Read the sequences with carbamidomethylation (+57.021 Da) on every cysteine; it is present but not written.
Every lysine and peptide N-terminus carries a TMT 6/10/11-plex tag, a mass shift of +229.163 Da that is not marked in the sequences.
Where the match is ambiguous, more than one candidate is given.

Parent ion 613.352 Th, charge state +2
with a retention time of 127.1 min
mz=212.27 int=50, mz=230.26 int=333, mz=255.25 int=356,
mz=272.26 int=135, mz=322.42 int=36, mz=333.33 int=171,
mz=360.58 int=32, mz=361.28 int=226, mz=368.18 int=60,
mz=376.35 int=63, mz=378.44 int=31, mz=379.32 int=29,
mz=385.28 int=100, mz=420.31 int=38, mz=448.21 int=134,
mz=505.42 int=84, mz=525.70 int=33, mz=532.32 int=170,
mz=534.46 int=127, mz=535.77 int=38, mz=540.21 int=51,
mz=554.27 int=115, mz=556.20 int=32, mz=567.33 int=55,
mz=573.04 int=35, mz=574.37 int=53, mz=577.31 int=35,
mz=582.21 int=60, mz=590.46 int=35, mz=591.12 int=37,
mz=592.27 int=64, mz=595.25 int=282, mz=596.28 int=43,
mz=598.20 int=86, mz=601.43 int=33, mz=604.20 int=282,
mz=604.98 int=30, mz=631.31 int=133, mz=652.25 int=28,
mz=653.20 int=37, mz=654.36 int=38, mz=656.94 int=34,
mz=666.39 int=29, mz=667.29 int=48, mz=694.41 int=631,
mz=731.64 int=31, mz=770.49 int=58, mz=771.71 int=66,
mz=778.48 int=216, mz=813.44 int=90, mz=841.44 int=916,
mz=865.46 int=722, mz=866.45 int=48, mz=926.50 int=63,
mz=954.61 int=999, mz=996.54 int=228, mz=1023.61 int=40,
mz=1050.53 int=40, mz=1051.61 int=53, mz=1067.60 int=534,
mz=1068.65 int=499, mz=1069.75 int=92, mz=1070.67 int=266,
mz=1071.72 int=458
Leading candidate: MSFVFLPR
Estimated confidence: 99%
Calculated mass: 1224.6892 Da | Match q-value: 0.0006 | Taxon: Paratrimastix pyriformis | Measured neutral mass: 1224.689 Da
Fragment ions: b6 (954.61) | b5 (841.44) | y7 (865.46) | b4 (694.41) | b3 (595.25) | precursor-H2O²⁺ (604.20) | b1 (361.28) | y6 (778.48) | a1 (333.33) | y4 (532.32) | y2 (272.26) | b2 (448.21) | y5 (631.31) | y3 (385.28) | a5 (813.44) | a6 (926.50) | y3-NH3 (368.18) | a3 (567.33) | b7 (1051.61) | y7+i (866.45) | b3+i (596.28) | a7 (1023.61) | a2 (420.31) | b3-H2O (577.31) | a4 (666.39)

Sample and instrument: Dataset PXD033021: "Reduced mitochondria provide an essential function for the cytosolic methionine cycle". The sample is from Paratrimastix pyriformis. Conditions of this sample: material: cells; tmt channels: differential centrifugation subcellular fractions (LOPIT). Proteolytic enzyme: trypsin. Note that the data were acquired on Orbitrap Fusion with CID fragmentation. Fragment m/z values are accurate only to about 0.5.